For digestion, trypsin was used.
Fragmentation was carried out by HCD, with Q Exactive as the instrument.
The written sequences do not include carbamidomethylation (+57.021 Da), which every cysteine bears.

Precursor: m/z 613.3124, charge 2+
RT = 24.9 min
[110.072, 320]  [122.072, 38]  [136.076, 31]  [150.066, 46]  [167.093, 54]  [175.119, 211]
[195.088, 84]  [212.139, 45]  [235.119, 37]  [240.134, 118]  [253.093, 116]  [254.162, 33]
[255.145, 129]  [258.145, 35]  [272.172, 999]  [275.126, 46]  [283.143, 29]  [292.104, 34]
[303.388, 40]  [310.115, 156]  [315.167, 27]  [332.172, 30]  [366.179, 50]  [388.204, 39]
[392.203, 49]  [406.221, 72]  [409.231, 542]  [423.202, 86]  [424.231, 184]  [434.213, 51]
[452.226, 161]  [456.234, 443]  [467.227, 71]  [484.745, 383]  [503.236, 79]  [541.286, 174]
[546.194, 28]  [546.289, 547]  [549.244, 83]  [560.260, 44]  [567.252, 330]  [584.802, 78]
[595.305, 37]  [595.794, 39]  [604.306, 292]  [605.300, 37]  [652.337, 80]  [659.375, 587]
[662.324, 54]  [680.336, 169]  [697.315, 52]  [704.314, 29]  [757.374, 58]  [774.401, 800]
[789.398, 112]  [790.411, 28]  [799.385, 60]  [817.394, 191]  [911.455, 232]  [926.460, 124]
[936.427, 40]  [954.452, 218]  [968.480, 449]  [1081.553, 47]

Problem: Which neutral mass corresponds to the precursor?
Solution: Evaluating 2 × (m/z − 1.00728) gives 1224.610 Da.

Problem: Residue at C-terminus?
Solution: The residue is arginine (R).

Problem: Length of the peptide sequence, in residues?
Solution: Length: 11 residues.

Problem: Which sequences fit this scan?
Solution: GSLGHDIHHPR
Certainty: 99%

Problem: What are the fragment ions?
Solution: 175.12 is y1, 272.17 is y2, 409.23 is y3, 546.29 is y4, 659.38 is y5, 774.40 is y6, 911.46 is y7, 456.23 is y7++, 968.48 is y8, 484.75 is y8++, 541.29 is y9++, 584.80 is y10++, 258.15 is b3, 315.17 is b4, 452.23 is b5, 567.25 is b6, 680.34 is b7, 817.39 is b8, 954.45 is b9, 254.16 is y2-H2O, 255.15 is y2-NH3, 392.20 is y3-NH3, 757.37 is y6-NH3, 240.13 is b3-H2O, 434.21 is b5-H2O, 549.24 is b6-H2O, 275.13 is b6-H2O++, 662.32 is b7-H2O, 799.39 is b8-H2O, 424.23 is a5, 652.34 is a7, 789.40 is a8, 926.46 is a9, 604.31 is parent-H2O++, 167.09 is int GH-CO, 195.09 is int GH, 235.12 is int HP, 253.09 is int HD, 310.12 is int GHD, 366.18 is int HDI, 423.20 is int LGHD, 503.24 is int HDIH, 110.07 is immonium H

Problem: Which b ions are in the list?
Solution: b3, b4, b5, b6, b7, b8 and b9.

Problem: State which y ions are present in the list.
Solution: y1, y2, y3, y4, y5, y6, y7, y8, y9 and y10.